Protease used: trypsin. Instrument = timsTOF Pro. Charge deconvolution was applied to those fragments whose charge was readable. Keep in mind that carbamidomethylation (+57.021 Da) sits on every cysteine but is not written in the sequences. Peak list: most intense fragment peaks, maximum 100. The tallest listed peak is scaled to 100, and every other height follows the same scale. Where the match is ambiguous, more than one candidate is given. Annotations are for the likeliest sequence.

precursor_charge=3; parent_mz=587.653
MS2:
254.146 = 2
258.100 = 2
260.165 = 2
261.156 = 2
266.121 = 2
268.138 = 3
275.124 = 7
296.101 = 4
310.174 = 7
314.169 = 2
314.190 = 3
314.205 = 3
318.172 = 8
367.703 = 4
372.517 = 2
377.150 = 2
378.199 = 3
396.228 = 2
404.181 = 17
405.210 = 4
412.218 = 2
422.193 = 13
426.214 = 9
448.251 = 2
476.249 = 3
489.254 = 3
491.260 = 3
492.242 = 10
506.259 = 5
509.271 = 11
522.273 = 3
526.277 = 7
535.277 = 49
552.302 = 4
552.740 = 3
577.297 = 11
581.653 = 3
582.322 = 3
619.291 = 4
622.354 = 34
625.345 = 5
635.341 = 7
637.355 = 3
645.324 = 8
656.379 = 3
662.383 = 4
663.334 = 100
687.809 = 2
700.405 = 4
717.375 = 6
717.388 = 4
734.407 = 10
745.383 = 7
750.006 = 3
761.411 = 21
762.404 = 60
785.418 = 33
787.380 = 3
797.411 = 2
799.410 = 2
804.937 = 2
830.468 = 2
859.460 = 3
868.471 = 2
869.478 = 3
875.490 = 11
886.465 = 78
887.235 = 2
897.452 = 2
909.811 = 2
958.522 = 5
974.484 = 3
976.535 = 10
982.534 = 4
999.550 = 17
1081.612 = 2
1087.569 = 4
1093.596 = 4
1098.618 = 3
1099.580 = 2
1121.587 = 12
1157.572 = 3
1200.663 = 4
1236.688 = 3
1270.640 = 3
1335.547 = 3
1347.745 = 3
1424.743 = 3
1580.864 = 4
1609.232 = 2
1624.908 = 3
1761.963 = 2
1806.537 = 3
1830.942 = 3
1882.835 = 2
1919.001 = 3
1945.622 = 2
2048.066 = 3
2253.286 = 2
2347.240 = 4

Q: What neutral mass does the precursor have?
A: Multiplying (m/z − 1.00728) by 3 gives a neutral mass of 1759.937 Da.

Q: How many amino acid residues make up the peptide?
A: 14 residues long.

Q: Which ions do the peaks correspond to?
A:
310.17  y2 +YK
509.27  y4 +QA
622.35  y5 +L
785.42  y6 +Y
886.47  y7 +T
999.55  y8 +L
1098.62  y9 +V
275.12  b2 +HH
422.19  b3 +F
535.28  b4 +L
663.33  b5 +Q
762.40  b6 +V
875.49  b7 +L
976.54  b8 +T
491.26  y4-H2O
492.24  y4-NH3
404.18  b3-H2O
645.32  b5-H2O
745.38  b6-NH3
958.52  b8-H2O
1121.59  b9-H2O
717.39  b12-H2O²⁺
799.41  b13-NH3²⁺
635.34  a5
734.41  a6
581.65  prec-H2O³⁺
314.21  internal VLT
378.20  internal LTY
405.21  internal YLQ
476.25  internal YLQA
506.26  internal TYLQ
526.28  internal HFLQ

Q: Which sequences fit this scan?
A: {"HHFLQVLTYLQAYK": 0.99}

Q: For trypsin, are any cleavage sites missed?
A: The peptide contains none.

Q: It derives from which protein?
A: Protein timeless homolog (Timeless, Q9R1X4), residues 108 to 121.